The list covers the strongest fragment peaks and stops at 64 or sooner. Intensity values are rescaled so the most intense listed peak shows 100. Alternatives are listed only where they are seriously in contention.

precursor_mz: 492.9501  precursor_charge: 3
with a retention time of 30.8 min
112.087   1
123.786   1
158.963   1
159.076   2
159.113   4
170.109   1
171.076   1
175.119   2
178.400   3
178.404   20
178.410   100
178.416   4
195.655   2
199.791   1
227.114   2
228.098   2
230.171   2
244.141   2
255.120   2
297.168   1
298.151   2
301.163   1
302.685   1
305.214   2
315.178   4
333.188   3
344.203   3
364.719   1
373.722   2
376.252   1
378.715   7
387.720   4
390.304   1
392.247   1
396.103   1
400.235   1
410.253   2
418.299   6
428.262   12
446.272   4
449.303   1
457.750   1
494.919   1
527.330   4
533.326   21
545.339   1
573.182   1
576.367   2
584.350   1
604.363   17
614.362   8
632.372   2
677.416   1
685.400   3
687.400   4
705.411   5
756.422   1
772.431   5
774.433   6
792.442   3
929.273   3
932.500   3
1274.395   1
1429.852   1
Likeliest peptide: no peptide assigned

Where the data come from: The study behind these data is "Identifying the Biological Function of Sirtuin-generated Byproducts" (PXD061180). The sample comes from Homo sapiens. Experimental condition: strain: HCT116; material: cell lysate; extract: soluble fraction after 48-58 °C heat gradient; multiplexed treatments: water control, O-acetyl-ADP-ribose, ADP-ribose, nicotinamide, NAD, AMP (1 mM each). Protein cleavage by trypsin. The instrument in this experiment was Orbitrap Fusion Lumos; ions were fragmented by HCD.